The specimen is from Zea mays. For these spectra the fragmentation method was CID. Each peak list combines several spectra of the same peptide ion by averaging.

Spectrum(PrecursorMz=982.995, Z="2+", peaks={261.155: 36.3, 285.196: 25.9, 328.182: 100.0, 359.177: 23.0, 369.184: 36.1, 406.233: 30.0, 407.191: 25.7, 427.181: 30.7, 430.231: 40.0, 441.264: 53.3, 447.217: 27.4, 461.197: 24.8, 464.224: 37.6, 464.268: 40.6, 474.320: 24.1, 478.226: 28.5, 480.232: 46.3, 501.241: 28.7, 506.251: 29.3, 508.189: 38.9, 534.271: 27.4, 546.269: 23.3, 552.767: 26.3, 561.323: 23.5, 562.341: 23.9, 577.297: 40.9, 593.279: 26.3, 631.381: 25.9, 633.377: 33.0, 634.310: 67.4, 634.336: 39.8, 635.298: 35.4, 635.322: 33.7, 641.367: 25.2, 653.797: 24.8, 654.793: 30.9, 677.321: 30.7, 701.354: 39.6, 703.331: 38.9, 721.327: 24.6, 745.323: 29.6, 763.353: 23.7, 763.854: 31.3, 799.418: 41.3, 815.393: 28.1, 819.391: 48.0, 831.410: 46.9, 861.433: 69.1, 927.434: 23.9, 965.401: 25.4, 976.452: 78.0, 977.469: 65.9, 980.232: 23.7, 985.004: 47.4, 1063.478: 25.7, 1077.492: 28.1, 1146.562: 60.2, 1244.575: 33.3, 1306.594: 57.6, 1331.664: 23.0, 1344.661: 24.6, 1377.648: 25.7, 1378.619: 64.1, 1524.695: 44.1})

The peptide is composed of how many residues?
18 residues long.

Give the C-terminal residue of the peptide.
Lysine (K).

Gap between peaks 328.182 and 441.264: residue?
The residue matching the gap of 113.082 is leucine or isoleucine (L/I), residue mass 113.084.

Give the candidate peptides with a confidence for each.
VLDLFAC(+57.02)AVDQVGVAEMK
Reliability: almost certain
Other candidates: nothing close

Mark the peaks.
328.182,b3
407.191,y3
441.264,b4
447.217,internal-DLFA
461.197,y4-NH3
478.226,y4
480.232,y9-NH3²⁺
577.297,y5
634.310,y6
635.322,y6+i
641.367,b6-H2O
653.797,y12²⁺
819.391,b7
861.433,y8
976.452,y9
977.469,y9+i
1146.562,y11
1306.594,y12
1331.664,b12
1377.648,y13
1524.695,y14